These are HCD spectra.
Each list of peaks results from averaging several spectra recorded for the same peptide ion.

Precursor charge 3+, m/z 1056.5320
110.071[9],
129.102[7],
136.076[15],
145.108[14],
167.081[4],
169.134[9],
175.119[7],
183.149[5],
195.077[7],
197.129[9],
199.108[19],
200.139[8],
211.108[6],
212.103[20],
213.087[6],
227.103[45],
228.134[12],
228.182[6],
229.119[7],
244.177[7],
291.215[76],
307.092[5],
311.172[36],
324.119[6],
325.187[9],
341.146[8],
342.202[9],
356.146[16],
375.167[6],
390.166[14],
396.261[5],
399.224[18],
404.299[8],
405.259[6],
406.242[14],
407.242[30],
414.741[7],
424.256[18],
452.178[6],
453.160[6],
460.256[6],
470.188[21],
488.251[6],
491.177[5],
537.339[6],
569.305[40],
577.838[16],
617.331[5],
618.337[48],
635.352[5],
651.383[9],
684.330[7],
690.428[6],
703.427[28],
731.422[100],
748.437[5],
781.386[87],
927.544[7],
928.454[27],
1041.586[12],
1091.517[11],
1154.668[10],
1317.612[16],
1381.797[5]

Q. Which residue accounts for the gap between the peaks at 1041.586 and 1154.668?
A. Observed difference: 113.082. Matching residue: leucine or isoleucine (L/I). Residue mass: 113.084.

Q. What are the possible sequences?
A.
#1 (itraq4)-VYPNIPVNLLNPEENPEYFPDYDK(itraq4) [0.99]

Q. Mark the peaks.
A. [(136.076, "Imm-Y"), (145.108, "intact tag"), (169.134, "int PV-CO"), (197.129, "int PV"), (199.108, "int PE-CO"), (200.139, "int NI-CO"), (212.103, "int PN"), (213.087, "int PD"), (227.103, "int PE"), (228.134, "int NI"), (244.177, "b1"), (291.215, "y1"), (311.172, "int PVN"), (325.187, "int PNI"), (341.146, "int NPE"), (356.146, "int PEE"), (375.167, "int YPN"), (390.166, "int PEY"), (406.242, "y2"), (407.242, "b2"), (424.256, "int NIPV"), (470.188, "int NPEE"), (488.251, "int YPNI"), (491.177, "int PDYD"), (537.339, "int PVNLL"), (569.305, "y3"), (618.337, "b4"), (635.352, "int PNIPVN"), (651.383, "int PVNLLN"), (684.330, "y4"), (703.427, "a5"), (731.422, "b5"), (781.386, "y5"), (927.544, "b7"), (928.454, "y6"), (1041.586, "b8"), (1091.517, "y7"), (1154.668, "b9"), (1317.612, "y9"), (1381.797, "b11")]

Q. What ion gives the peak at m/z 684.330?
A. m/z 684.330 is y4: the last 4 residues (DYDK), charge 1+.

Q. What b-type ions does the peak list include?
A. b1, b2, b4, b5, b7, b8, b9 and b11.

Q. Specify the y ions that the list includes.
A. y1, y2, y3, y4, y5, y6, y7 and y9.